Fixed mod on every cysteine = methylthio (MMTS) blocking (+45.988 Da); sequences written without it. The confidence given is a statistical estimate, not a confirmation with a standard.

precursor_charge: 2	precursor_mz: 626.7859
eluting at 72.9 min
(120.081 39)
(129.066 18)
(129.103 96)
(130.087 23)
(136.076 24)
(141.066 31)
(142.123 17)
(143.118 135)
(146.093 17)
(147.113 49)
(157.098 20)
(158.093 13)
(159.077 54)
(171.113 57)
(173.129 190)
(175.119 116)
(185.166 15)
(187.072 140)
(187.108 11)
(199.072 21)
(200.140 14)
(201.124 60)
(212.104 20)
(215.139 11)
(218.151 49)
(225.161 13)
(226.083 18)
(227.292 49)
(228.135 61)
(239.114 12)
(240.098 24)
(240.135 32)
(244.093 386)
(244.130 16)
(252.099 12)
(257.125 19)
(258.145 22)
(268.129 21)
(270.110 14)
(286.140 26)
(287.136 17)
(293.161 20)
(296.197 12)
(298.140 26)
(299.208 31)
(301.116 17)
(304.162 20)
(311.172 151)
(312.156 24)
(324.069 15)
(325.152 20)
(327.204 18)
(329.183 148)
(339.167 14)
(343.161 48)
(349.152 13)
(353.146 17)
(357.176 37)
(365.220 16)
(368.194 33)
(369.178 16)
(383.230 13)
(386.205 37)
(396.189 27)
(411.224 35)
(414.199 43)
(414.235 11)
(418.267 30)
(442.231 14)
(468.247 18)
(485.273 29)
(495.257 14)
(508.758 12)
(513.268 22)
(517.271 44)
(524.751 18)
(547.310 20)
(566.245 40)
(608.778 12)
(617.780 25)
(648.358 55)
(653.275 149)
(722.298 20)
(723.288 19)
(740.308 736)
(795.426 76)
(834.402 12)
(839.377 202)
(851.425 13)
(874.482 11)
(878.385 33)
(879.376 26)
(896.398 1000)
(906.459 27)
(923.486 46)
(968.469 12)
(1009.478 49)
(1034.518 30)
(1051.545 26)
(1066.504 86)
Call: ADGLGVSSCIER (0.99)
Mods: only the fixed ones
Elemental formula: C49H85N15O19S2
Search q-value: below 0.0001
Measured neutral mass: 1251.557 Da
Order taken from the database: A1-D2, C9-I10
Peak labels: 129.10 is int. GV-CO, 143.12 is int. GL-CO, 157.10 is int. GV, 158.09 is y(1)-NH3, 159.08 is a(2), 171.11 is int. GL, 175.12 is y(1), 187.07 is b(2), 187.11 is int. VS, 226.08 is b(3)-H2O, 228.14 is int. GLG, 244.09 is b(3), 244.13 is int. GVS, 286.14 is int. DGL, 287.14 is y(2)-NH3, 304.16 is y(2), 324.07 is int. SSC, 327.20 is int. GLGV, 329.18 is a(4), 339.17 is b(4)-H2O, 343.16 is int. DGLG, 357.18 is b(4), 386.21 is a(5), 396.19 is b(5)-H2O, 414.20 is b(5), 485.27 is a(6), 495.26 is b(6)-H2O, 513.27 is b(6), 524.75 is y(10)-H2O++, 566.25 is y(4), 617.78 is precursor-H2O++, 653.28 is y(5), 722.30 is y(6)-H2O, 723.29 is y(6)-NH3, 740.31 is y(6), 839.38 is y(7), 878.39 is y(8)-H2O, 879.38 is y(8)-NH3, 896.40 is y(8), 1009.48 is y(9), 1066.50 is y(10)

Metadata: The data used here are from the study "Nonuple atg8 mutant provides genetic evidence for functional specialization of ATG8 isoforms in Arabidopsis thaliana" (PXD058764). The sample is from Arabidopsis thaliana. Conditions of this sample: strain: Col-0; material: seedlings, 7-day-old; extract: streptavidin pull-down of biotinylated proteins, on-bead trypsin digest. Digestion of the proteins employed trypsin. Instrument and fragmentation method: Orbitrap Exploris 480, HCD.